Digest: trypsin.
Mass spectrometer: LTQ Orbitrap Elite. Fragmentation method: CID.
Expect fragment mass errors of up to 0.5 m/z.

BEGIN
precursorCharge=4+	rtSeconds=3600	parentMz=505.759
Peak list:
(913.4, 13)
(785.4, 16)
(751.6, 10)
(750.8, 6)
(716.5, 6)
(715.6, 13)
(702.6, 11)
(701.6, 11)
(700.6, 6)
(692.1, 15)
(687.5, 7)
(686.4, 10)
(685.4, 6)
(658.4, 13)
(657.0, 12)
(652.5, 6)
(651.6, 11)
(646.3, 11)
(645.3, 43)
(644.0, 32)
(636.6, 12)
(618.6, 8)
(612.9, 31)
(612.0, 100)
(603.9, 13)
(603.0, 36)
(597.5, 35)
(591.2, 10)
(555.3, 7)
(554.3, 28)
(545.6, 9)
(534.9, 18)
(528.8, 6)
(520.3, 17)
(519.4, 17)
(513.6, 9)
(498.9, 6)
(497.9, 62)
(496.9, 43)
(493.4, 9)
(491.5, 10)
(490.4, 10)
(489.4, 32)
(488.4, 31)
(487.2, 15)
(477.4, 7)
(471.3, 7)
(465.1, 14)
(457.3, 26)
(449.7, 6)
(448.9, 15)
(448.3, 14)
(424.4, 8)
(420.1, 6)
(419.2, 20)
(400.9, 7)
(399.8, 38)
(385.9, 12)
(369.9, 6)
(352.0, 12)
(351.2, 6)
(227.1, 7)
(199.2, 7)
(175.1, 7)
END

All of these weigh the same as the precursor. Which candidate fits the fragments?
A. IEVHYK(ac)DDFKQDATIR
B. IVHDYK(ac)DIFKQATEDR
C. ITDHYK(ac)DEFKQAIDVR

IVHDYK(ac)DIFKQATEDR, listed as B. Ion types: b and y; matched: 4 for A, 22 for B and 7 for C.

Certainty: near certain
Annotated peaks:
y1: 175.1
b6^2: 399.8
y3: 419.2
y3 iso1: 420.1
y7^2: 424.4
b7^2: 457.3
b4 or y11^3: 465.1
y8^2: 497.9
y12^3: 519.4
b13^3: 534.9
y9^2: 554.3
y5: 591.2
y10^2: 612.0
y15^3: 636.6
b10^2: 651.6
b11^2: 715.6
b12^2: 750.8
b7: 913.4